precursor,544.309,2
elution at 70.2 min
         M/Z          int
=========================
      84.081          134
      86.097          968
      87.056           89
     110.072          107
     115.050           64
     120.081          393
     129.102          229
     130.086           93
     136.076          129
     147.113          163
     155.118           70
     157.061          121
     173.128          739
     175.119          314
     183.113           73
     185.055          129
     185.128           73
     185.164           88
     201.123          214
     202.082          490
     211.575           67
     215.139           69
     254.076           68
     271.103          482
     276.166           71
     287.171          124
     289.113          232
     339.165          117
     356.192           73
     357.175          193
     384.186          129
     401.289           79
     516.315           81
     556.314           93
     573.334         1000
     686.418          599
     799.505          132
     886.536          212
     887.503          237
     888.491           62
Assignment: SNSILPSITR
Confidence: secure
Modifications: none | Formula: C46H82N14O16 | Calculated monoisotopic mass: 1086.6033 Da | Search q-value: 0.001 | Measured neutral mass: 1086.603 Da | Order not shown by the fragments: S1-N2, P6-I8
Identified fragments: [(86.097, "imm L/I"), (87.056, "imm N"), (173.128, "int. SI-CO"), (175.119, "y1"), (183.113, "int. SI-H2O"), (185.055, "b2-NH3"), (201.123, "int. SI"), (202.082, "b2"), (215.139, "int. IT"), (271.103, "b3-H2O"), (276.166, "y2"), (287.171, "y5²⁺"), (289.113, "b3"), (384.186, "b4-H2O"), (556.314, "y5-NH3"), (573.334, "y5"), (686.418, "y6"), (799.505, "y7"), (886.536, "y8")]

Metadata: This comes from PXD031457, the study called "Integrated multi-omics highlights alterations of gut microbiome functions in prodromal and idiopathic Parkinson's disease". Recorded for this sample: organism: human gut metagenome; material: feces. Digested with trypsin. MS instrument: Q Exactive HF.